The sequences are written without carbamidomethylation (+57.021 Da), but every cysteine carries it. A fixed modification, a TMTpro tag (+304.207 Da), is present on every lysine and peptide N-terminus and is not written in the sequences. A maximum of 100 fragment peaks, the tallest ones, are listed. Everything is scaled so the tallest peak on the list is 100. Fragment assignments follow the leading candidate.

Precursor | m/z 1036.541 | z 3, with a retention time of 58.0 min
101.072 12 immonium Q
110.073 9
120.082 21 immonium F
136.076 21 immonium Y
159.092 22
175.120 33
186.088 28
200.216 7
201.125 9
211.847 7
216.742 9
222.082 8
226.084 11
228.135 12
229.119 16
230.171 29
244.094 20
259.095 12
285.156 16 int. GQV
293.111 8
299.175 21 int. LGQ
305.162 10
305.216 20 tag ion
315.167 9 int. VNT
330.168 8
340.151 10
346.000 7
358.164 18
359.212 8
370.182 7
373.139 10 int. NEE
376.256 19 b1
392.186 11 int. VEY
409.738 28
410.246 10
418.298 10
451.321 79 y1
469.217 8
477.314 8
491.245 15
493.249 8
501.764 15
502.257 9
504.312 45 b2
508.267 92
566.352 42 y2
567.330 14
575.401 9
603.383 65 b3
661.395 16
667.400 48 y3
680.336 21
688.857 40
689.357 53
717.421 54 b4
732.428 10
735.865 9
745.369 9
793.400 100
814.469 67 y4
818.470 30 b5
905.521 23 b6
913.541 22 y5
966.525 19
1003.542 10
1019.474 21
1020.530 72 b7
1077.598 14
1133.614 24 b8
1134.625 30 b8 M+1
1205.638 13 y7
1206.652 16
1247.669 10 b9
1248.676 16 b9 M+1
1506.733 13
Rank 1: AQVNTSDLNEELGQVEYVFTDK
Certainty: almost certain, 99%
Formula: C124[13C]14H217N29[15N]4O47
Theoretical neutral mass: 3106.5956 Da
Explained intensity: 47%
Cleavages seen: 15 of 21
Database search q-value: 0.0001
Protein match: Phospholipid-transporting ATPase IF (Atp11b, Q6DFW5)
Residues: 387-408
Precursor neutral mass: 3106.601 Da
Residues the ladder does not order: E10-V15, E16-Y17

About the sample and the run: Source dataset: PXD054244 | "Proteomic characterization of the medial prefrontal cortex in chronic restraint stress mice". Biological source: Mus musculus. Sample details: material: medial prefrontal cortex. The digestion used trypsin. Instrument: Orbitrap Fusion Lumos.